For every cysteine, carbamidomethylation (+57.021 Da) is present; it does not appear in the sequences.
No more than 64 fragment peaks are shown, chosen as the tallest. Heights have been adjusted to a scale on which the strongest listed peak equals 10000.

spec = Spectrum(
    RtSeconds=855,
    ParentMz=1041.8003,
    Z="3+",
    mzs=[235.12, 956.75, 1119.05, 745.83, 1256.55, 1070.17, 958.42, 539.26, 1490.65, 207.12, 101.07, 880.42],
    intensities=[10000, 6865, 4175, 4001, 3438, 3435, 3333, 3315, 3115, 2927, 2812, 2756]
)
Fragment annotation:
* 539.26 = y4
* 880.42 = y8
* 1256.55 = y12
* 1490.65 = y14
* 745.83 = y14++
* 958.42 = y18++
* 101.07 = a2
* 207.12 = internal PH-CO
* 235.12 = internal PH
Putative peptide: AGQPHSSSDAAQAPAEQPHSSSDAAQAPCPR[+10.0083]
ID confidence: uncertain

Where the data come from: The origin of the sample is Homo sapiens. The proteins underwent trypsin digestion. Fragmentation: HCD; instrument: Q Exactive.